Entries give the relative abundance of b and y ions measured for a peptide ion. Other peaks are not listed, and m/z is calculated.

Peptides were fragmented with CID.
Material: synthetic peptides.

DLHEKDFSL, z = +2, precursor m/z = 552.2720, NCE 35
219.1339, 60 = y2+
366.2024, 110 = y3+
438.2165, 1000 = y7++
443.2087, 90 = b7++
486.7247, 410 = b8++
495.2198, 230 = b4+
609.3243, 80 = y5+
623.3148, 20 = b5+
738.3668, 250 = y6+
875.4258, 60 = y7+
885.4101, 110 = b7+
972.4421, 50 = b8+

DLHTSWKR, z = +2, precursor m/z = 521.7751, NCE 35
175.1190, 179 = y1+
303.2139, 36 = y2+
366.1772, 214 = b3+
407.7196, 964 = y6++
464.2616, 1000 = y7++
467.2249, 250 = b4+
489.2932, 357 = y3+
554.2569, 36 = b5+
576.3253, 250 = y4+
677.3729, 607 = y5+
740.3362, 71 = b6+
814.4318, 107 = y6+
868.4312, 143 = b7+

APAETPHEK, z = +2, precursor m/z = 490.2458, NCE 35
147.1128, 10 = y1+
169.0972, 70 = b2+
240.1343, 40 = b3+
276.1554, 30 = y2+
369.1768, 80 = b4+
370.6823, 20 = y6++
406.2009, 100 = y7++
413.2143, 100 = y3+
417.1931, 40 = b8++
454.7273, 1000 = y8++
470.2245, 160 = b5+
510.2671, 120 = y4+
567.2773, 10 = b6+
611.3148, 160 = y5+
704.3362, 50 = b7+
740.3574, 110 = y6+
811.3945, 260 = y7+
833.3788, 50 = b8+
908.4472, 10 = y8+

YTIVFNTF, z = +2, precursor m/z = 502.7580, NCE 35
166.0863, 1000 = y1+
265.1183, 214 = b2+
267.1339, 982 = y2+
738.3821, 143 = b6+
839.4298, 375 = b7+
841.4454, 18 = y7+

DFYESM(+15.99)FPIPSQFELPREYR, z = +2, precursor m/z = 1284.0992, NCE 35
816.4307, 125 = y13++
833.4628, 125 = y6+
889.9648, 125 = y14++
1006.9986, 250 = y16++
1226.5857, 1000 = y19++
1243.5339, 375 = b10+
1421.7172, 62 = y11+